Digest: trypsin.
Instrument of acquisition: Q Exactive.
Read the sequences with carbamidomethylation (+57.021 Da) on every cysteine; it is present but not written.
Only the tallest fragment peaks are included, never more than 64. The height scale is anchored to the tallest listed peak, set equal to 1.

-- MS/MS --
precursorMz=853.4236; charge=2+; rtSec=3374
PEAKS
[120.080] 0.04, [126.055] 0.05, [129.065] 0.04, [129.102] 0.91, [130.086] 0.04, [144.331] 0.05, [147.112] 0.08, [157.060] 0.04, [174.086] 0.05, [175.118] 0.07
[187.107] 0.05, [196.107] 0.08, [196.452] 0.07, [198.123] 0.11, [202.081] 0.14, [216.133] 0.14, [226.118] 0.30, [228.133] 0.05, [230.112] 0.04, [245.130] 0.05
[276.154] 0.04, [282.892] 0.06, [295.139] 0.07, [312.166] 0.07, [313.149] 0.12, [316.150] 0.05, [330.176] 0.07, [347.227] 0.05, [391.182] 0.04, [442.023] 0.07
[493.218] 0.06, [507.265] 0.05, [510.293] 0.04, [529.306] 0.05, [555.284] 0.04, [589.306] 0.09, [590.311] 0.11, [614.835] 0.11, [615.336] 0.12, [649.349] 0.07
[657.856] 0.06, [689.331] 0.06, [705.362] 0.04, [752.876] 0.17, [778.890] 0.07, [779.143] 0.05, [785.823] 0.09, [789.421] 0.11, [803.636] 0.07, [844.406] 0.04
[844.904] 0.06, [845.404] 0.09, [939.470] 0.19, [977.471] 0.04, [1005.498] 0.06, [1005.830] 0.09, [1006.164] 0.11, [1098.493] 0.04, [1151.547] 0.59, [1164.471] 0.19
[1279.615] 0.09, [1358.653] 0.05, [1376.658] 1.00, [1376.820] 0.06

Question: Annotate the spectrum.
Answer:
m/z 175.118: y1+
m/z 493.218: y4+
m/z 705.362: y6+
m/z 939.470: y8+
m/z 1151.547: y10+
m/z 1279.615: y11+
m/z 1376.658: y12+
m/z 752.876: y13++
m/z 202.081: b2+
m/z 330.176: b3+
m/z 555.284: b5+
m/z 1358.653: y12-H2O+
m/z 312.166: b3-H2O+
m/z 313.149: b3-NH3+
m/z 174.086: a2+
m/z 844.406: p-H2O++
m/z 844.904: p-NH3++
m/z 198.123: internal PQ-CO
m/z 216.133: internal SK
m/z 226.118: internal PQ
m/z 120.080: Imm-F
m/z 845.404: p-NH3++ 13C

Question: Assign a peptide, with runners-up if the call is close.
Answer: NSKPQPDSFLVCASR - high

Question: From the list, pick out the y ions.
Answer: y1, y4, y6, y8, y10, y11, y12 and y13.

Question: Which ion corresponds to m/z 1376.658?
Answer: Identity of m/z 1376.658: y12+ - the last 12 residues (PQPDSFLVCASR), charge 1+.

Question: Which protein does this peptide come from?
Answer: Pseudouridine-5'-phosphatase (PUDP, A0A671YEZ5), residues 150 to 164.

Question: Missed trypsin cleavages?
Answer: Missed sites: 0.